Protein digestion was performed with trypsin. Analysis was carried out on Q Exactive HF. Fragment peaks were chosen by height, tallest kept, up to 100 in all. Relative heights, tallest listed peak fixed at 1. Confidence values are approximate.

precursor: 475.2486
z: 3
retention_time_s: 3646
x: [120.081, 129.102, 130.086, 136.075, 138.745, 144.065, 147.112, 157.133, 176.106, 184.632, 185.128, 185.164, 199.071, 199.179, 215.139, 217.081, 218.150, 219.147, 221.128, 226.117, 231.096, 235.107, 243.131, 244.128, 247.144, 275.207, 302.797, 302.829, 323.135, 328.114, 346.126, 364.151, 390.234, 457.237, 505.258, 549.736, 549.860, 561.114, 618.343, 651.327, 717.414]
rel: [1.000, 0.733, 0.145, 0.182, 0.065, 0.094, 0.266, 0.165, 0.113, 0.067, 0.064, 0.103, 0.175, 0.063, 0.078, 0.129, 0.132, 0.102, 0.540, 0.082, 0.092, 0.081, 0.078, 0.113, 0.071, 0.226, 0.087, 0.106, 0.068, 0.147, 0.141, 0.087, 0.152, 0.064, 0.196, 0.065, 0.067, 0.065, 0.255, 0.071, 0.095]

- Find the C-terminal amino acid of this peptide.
  Lysine, K.

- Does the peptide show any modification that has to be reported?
  Negative.

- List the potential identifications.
  TFDTELVLDDKK
Conf.: high

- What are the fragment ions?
  120.081 (imm(F)), 129.102 (y(1)-H2O), 130.086 (y(1)-NH3), 147.112 (y(1)), 199.071 (DT-H2O internal), 215.139 (EL-CO internal), 217.081 (DT internal), 221.128 (a(2)), 231.096 (TE internal), 243.131 (EL internal), 244.128 (y(4)-H2O++), 275.207 (y(2)), 328.114 (DTE-H2O internal), 346.126 (DTE internal), 364.151 (b(3)), 390.234 (y(3)), 505.258 (y(4)), 618.343 (y(5)), 717.414 (y(6))

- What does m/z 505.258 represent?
  The annotation at m/z 505.258 is y(4), which stands for the last 4 residues (DDKK), charge 1+.

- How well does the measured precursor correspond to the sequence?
  -0.2 ppm, based on a calculated m/z of 475.2487.